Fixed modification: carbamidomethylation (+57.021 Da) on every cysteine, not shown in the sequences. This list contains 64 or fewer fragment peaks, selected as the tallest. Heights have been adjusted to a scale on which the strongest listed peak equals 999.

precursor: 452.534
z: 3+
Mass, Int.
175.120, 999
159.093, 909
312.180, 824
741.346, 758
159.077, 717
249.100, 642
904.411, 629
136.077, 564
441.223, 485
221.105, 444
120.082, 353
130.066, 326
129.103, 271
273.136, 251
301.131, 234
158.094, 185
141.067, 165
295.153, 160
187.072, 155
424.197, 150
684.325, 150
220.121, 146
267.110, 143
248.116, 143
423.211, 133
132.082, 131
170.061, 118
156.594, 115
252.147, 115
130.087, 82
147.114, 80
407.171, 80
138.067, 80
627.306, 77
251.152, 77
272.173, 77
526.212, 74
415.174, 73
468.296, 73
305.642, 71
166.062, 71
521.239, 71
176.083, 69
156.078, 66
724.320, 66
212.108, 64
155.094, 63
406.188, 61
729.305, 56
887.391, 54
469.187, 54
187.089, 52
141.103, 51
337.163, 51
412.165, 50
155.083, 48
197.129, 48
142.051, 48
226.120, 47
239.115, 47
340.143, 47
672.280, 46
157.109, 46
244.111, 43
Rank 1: DAQHYGGWEHR (firm)
Modifications: none; Formula: C59H78N20O18; Theoretical neutral mass: 1354.5803 Da; Matched intensity: 71%; Backbone bonds with an ion: 9 of 10; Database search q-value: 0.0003; Measured neutral mass: 1354.580 Da; Order not fixed by the main ion series: D1-A2
Labelled peaks:
| m/z | ion |
|---|---|
| 136.077 | Imm-Y |
| 156.594 | y2^2+ |
| 157.109 | y1-H2O |
| 158.094 | y1-NH3 |
| 159.077 | a2 |
| 159.093 | Imm-W |
| 175.120 | y1 |
| 187.072 | b2 |
| 212.108 | y3-H2O^2+ |
| 239.115 | EH-CO internal |
| 244.111 | GW internal |
| 249.100 | EH-H2O internal |
| 267.110 | EH internal |
| 273.136 | HY-CO internal |
| 295.153 | y2-NH3 |
| 301.131 | HY internal |
| 305.642 | y4-NH3^2+ |
| 312.180 | y2 |
| 337.163 | AQH internal |
| 415.174 | HYGG internal |
| 423.211 | y3-H2O |
| 424.197 | y3-NH3 |
| 441.223 | y3 |
| 521.239 | y8^2+ |
| 627.306 | y4 |
| 672.280 | b6 |
| 684.325 | y5 |
| 724.320 | y6-NH3 |
| 729.305 | b7 |
| 741.346 | y6 |
| 887.391 | y7-NH3 |
| 904.411 | y7 |

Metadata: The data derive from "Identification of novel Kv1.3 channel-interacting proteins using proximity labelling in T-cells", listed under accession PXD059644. Organism of origin: Homo sapiens. Sample details: strain: Jurkat clone E6-1; material: cells; medium: RPMI-1640 with 10% FBS. Proteins were subjected to digestion with trypsin. The experiment used Q Exactive as its mass spectrometer. Where isotope peaks gave a fragment's charge, it was converted to its singly charged m/z.